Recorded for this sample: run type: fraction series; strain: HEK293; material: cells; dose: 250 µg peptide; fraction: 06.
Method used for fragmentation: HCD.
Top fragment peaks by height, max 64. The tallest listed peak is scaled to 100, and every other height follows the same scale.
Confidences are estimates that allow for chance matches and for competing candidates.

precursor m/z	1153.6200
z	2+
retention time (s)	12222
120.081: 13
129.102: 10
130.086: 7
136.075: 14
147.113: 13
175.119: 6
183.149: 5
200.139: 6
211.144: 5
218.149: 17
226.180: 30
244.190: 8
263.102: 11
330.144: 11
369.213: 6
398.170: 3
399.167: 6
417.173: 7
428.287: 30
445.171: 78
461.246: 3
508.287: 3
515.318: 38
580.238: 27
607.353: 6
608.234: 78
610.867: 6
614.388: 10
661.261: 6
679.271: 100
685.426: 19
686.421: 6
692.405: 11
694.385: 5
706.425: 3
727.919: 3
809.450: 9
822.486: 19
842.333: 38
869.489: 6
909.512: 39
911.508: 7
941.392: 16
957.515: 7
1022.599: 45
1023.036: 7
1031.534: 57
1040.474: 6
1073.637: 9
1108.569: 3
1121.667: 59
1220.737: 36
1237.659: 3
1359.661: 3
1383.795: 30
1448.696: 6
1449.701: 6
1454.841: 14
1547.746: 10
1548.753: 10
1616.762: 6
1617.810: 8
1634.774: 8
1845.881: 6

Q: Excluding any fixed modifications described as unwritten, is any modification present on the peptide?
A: No modifications to list.

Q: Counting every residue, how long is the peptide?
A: 21 residues long.

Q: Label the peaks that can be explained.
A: 147.113: y1+ +K, 218.149: y2+ +A, 428.287: y4+ +PI, 515.318: y5+ +S, 614.388: y6+ +V, 685.426: y7+ +A, 822.486: y8+ +H, 909.512: y9+ +S, 1022.599: y10+ +L, 1121.667: y11+ +V, 1220.737: y12+ +V, 610.867: y12++, 1383.795: y13+ +Y, 692.405: y13++, 1454.841: y14+ +A, 727.919: y14++, 809.450: y15++ +Y, 129.102: y1-H2O+, 130.086: y1-NH3+, 200.139: y2-H2O+, 1031.534: y19-NH3++, 211.144: b2-NH3+, 263.102: FD internal, 369.213: SPIA internal, 398.170: YAY internal, 120.081: F immonium, 136.075: Y immonium

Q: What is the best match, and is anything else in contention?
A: VKQAFDYAYVVLSHAVSPIAK
Conf.: highly likely, 90%
Runners-up: none found

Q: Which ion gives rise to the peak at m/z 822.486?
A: The peak at m/z 822.486 is the ion y8+, which here means the last 8 residues (HAVSPIAK), charge 1+.

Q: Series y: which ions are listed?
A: y1, y2, y4, y5, y6, y7, y8, y9, y10, y11, y12, y13, y14 and y15.

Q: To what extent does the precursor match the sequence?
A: Computed m/z 1153.6308, giving -9.4 ppm error.

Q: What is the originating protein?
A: Terminal nucleotidyltransferase 4B (TENT4B, Q8NDF8), residues 380 to 400.